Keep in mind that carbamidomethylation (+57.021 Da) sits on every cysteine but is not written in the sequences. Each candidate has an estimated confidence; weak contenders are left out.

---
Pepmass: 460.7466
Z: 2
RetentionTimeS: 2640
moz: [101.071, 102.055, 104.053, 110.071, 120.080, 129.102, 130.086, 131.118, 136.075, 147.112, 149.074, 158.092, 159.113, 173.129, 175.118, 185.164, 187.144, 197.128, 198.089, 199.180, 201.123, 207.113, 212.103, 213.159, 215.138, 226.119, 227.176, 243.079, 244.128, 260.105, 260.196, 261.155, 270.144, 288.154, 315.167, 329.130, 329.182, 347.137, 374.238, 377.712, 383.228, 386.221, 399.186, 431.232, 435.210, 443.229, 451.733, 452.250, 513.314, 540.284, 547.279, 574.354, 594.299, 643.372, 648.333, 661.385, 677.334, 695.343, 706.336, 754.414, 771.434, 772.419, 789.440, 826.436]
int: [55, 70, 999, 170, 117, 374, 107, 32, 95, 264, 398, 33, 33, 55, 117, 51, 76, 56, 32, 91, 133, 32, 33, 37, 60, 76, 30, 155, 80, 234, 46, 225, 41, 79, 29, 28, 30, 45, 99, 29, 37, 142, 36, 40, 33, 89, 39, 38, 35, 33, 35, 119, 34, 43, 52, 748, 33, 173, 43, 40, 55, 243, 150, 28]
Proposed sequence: MQSLSLNK
Posterior probability: 0.99
Elemental formula: C38H69N11O13S | Monoisotopic mass: 919.4797 Da | Precursor error: -1.1 ppm | Share of listed intensity explained: 64% | Backbone bonds with an ion: 6 of 7 | Residues whose order the peaks leave open: L4-S5
Peak annotations:
104.053	Imm-M
661.385	y(6)
129.102	y(1)-H2O
147.112	y(1)
772.419	y(7)-NH3
260.105	b(2)
261.155	y(2)
243.079	b(2)-NH3
789.440	y(7)
386.221	y(7)-H2O²⁺
201.123	internal-SL
574.354	y(5)
130.086	y(1)-NH3
374.238	y(3)
244.128	y(2)-NH3
288.154	internal-SLS
173.129	internal-SL-CO
771.434	y(7)-H2O
101.071	Imm-Q
347.137	b(3)
643.372	y(6)-H2O
270.144	internal-SLS-H2O
329.182	internal-QSL
315.167	internal-SLN
329.130	b(3)-H2O

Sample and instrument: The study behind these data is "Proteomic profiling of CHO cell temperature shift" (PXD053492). Sample source (organism): Cricetulus griseus. The sample: strain: CHO-K1 (monoclonal antibody producing); material: cells; medium: SFM-II; treatment: temperature shift to 31 °C. The proteins were cleaved with trypsin. Data were collected with HCD fragmentation on Orbitrap Eclipse.